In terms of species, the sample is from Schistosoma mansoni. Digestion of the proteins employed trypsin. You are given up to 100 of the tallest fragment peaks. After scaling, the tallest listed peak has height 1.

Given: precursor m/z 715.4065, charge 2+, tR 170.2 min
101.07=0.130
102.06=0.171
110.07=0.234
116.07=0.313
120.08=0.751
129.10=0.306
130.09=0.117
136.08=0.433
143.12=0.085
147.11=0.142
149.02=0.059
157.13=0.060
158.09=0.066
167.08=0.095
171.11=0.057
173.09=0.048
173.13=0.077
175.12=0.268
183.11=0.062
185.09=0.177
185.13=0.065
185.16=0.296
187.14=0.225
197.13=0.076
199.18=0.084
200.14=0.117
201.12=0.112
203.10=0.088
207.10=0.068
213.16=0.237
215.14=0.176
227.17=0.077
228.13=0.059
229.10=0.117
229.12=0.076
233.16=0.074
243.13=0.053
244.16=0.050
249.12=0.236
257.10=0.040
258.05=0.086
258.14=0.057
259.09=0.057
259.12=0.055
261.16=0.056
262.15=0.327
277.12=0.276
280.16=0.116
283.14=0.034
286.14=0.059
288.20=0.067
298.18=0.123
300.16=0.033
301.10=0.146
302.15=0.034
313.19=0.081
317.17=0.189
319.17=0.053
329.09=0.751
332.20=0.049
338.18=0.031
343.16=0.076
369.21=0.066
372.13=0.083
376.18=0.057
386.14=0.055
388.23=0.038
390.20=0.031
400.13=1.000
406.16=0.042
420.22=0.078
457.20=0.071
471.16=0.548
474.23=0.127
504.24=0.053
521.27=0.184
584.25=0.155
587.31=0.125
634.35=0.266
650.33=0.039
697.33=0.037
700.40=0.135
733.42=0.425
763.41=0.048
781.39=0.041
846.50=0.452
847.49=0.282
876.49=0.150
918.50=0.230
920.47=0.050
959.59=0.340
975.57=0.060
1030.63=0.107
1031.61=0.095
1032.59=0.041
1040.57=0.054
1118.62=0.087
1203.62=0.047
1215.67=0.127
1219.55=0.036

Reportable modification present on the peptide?
Nope.

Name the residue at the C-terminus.
That is arginine (R).

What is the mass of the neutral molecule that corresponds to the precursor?
That works out to 1428.798 Da: (m/z − 1.00728) × 2.

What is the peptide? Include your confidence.
1. TLPSLAFLLPDSR - 99%

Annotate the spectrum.
mz,ion
120.08,Imm-F
158.09,y1-NH3
175.12,y1
187.14,a2
197.13,b2-H2O
215.14,b2
262.15,y2
457.20,y4-NH3
474.23,y4
587.31,y5
700.40,y6
918.50,y8
1118.62,y10
1215.67,y11

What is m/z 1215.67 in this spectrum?
m/z: 1215.67 | Ion: y11 | Description: the last 11 residues (PSLAFLLPDSR), charge 1+

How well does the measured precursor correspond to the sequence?
The error is +0.5 ppm relative to the theoretical m/z of 715.4061.

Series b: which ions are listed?
b2.